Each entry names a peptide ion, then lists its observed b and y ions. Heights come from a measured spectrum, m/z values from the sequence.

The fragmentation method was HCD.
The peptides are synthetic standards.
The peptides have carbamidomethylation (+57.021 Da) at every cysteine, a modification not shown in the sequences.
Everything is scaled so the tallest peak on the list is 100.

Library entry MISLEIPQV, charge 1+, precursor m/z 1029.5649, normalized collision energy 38
245.132 ... 69 <b2>
246.145 ... 29 <y2>
332.164 ... 67 <b3>
343.198 ... 100 <y3>
445.248 ... 10 <b4>
456.282 ... 5 <y4>
574.291 ... 11 <b5>

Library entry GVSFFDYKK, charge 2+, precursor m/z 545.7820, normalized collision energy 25
147.113 ... 11 <y1>
157.097 ... 43 <b2>
244.129 ... 17 <b3>
275.208 ... 5 <y2>
350.687 ... 1 <y5++>
391.198 ... 2 <b4>
424.221 ... 6 <y6++>
438.271 ... 13 <y3>
467.737 ... 100 <y7++>
517.271 ... 7 <y8++>
538.266 ... 2 <b5>
553.298 ... 15 <y4>
653.293 ... 3 <b6>
700.366 ... 45 <y5>
816.356 ... 3 <b7>
847.435 ... 28 <y6>
934.467 ... 99 <y7>
944.451 ... 2 <b8>

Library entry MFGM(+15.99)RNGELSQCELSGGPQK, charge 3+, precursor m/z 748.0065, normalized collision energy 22
147.113 ... 30 <y1>
279.116 ... 23 <b2>
372.224 ... 18 <y3>
429.246 ... 19 <y4>
470.194 ... 21 <b8++>
486.267 ... 47 <y5>
488.232 ... 32 <y9++>
526.736 ... 35 <b9++>
552.261 ... 37 <y10++>
570.252 ... 35 <b10++>
573.299 ... 93 <y6>
595.777 ... 35 <y11++>
634.282 ... 60 <b11++>
639.274 ... 5 <b5>
652.319 ... 26 <y12++>
686.383 ... 68 <y7>
714.297 ... 49 <b12++>
716.840 ... 7 <y13++>
753.317 ... 5 <b6>
778.818 ... 46 <b13++>
815.426 ... 68 <y8>
835.360 ... 46 <b14++>
878.876 ... 25 <b15++>
907.387 ... 12 <b16++>
935.898 ... 18 <b17++>
939.381 ... 28 <b8>
975.456 ... 100 <y9>
982.452 ... 74 <y18++>
984.424 ... 4 <b18++>
1048.453 ... 25 <b19++>
1052.465 ... 35 <b9>
1055.986 ... 14 <y19++>
1103.515 ... 26 <y10>
1139.497 ... 19 <b10>
1190.547 ... 32 <y11>
1267.556 ... 14 <b11>

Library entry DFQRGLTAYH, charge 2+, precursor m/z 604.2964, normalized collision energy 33
156.077 ... 100 <y1>
319.140 ... 14 <y2>
390.177 ... 3 <y3>
491.225 ... 2 <y4>
546.783 ... 5 <y9++>
604.309 ... 36 <y5>
717.368 ... 2 <b6>
818.416 ... 3 <b7>
889.453 ... 10 <b8>
1052.516 ... 13 <b9>

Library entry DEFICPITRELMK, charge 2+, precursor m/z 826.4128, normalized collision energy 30
147.113 ... 56 <y1>
245.077 ... 69 <b2>
278.153 ... 25 <y2>
391.237 ... 6 <y3>
392.145 ... 86 <b3>
494.286 ... 9 <y8++>
505.229 ... 20 <b4>
574.302 ... 19 <y9++>
631.298 ... 7 <b10++>
676.381 ... 11 <y5>
704.378 ... 26 <y11++>
768.899 ... 15 <y12++>
890.513 ... 7 <y7>
987.566 ... 100 <y8>
1147.596 ... 64 <y9>
1260.680 ... 15 <y10>
1261.588 ... 8 <b10>
1505.713 ... 9 <b12>

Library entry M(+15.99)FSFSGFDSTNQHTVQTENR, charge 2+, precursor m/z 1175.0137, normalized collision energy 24
289.162 ... 37 <y2>
295.111 ... 21 <b2>
519.252 ... 41 <y4>
647.311 ... 100 <y5>
746.379 ... 41 <y6>
847.427 ... 44 <y7>
867.396 ... 25 <y15++>
910.912 ... 24 <y16++>
935.360 ... 51 <b8>
984.486 ... 55 <y8>
1027.962 ... 62 <y18++>
1365.542 ... 24 <b12>
1414.667 ... 87 <y12>
1502.600 ... 45 <b13>
1529.694 ... 37 <y13>
1702.717 ... 21 <b15>
1820.816 ... 18 <y16>
1830.775 ... 32 <b16>